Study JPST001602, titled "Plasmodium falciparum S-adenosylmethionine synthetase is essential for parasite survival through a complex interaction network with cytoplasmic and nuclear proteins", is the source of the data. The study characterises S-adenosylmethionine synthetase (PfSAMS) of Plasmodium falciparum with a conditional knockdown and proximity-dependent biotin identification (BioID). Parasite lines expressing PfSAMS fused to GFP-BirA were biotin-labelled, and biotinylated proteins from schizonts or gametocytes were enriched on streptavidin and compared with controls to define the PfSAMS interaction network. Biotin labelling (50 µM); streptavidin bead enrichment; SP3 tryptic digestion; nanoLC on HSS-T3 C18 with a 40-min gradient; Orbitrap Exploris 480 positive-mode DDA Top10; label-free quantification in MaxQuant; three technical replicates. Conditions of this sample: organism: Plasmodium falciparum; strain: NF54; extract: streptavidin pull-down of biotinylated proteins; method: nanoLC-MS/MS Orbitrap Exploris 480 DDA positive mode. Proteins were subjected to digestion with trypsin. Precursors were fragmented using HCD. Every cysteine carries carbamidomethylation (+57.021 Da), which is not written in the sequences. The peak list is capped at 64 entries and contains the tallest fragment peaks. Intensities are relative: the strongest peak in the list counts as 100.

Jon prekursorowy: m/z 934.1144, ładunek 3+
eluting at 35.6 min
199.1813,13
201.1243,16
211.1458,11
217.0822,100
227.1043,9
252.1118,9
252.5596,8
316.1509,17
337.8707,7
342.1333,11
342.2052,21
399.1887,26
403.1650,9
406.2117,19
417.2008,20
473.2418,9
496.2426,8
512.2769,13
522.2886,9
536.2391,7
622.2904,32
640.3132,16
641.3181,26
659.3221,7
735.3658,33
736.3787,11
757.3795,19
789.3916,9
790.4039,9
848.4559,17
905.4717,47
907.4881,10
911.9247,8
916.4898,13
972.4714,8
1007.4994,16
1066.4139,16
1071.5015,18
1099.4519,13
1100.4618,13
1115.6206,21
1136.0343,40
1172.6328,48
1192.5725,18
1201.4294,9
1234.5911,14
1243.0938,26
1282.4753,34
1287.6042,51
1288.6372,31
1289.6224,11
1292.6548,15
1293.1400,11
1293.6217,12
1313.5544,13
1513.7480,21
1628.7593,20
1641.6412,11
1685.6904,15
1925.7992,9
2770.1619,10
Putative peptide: SEVTIEENRDNPEDGPLGLLSECVK (confident, 99%)
Calculated monoisotopic mass: 2799.3233 Da; Precursor mass error: -0.7 ppm; Share of listed intensity explained: 61%; Bonds covered: 13 of 24; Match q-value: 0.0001
What each peak is: 201.1243 = internal VT; 211.1458 = internal PL; 217.0822 = b2; 227.1043 = internal PE; 316.1509 = b3; 399.1887 = b4-H2O; 406.2117 = y3; 417.2008 = b4; 512.2769 = b5-H2O; 622.2904 = y5; 641.3181 = b6-H2O; 659.3221 = b6; 735.3658 = y6; 757.3795 = y14 2+; 848.4559 = y7; 905.4717 = y8; 1071.5015 = y19 2+; 1115.6206 = y10; 1136.0343 = y20 2+; 1172.6328 = y11; 1192.5725 = y21 2+; 1234.5911 = y22-NH3 2+; 1243.0938 = y22 2+; 1287.6042 = b11; 1292.6548 = y23 2+; 1513.7480 = y14